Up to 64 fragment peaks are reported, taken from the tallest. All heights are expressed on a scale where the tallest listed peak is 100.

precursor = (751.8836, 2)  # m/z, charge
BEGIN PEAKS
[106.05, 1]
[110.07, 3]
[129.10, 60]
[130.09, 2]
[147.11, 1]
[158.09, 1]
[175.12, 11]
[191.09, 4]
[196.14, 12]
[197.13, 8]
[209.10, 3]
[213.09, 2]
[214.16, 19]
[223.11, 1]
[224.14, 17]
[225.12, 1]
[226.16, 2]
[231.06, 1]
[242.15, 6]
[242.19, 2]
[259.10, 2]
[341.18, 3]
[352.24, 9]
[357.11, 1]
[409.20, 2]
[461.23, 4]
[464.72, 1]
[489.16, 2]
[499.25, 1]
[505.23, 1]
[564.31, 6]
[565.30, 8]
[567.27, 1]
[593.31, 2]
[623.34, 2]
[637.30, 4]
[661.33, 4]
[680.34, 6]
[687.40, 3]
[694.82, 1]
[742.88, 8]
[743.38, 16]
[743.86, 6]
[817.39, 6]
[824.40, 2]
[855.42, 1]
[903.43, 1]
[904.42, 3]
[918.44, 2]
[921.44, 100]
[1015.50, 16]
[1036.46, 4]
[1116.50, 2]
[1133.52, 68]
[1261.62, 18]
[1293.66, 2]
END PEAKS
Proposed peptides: {"QLKPDPYGVNSER": "very strong, 99%"}
Modifications: none
Elemental formula: C65H103N19O22
Calculated monoisotopic mass: 1501.7525 Da
Mass error: +0.1 ppm
Explained intensity: 67%
Source protein: Putative restriction endonuclease domain-containing protein (SRIMR7_21880, A0ABY3Z3B2)
Protein positions: 67-79
Species: Streptomyces rimosus
Measured neutral mass: 1501.753 Da
Residues the ladder does not order: Q1-L2, G8-V9, N10-E12
Peak annotations:
ion	m/z
y1	175.12
y4	505.23
y6	661.33
y7	824.40
y8	921.44
y8^2	461.23
y9	1036.46
y10	1133.52
y10^2	567.27
y11	1261.62
b2	242.15
y1-17	158.09
y8-18	903.43
y8-17	904.42
y10-17	1116.50
b2-18	224.14
b2-17	225.12
b3-18	352.24
b5-18	564.31
b5-17	565.30
a2	214.16
precursor-18^2	742.88
precursor-17^2	743.38
int. PD	213.09
int. KP	226.16
int. LK	242.19
int. KPD	341.18

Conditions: This one is from Streptomyces rimosus subsp. rimosus. Experimental condition: material: cells. For digestion, trypsin was used. The instrument in this experiment was Q Exactive HF. The peak lists were processed by MaxQuant, which moves fragments of known charge to their 1+ m/z.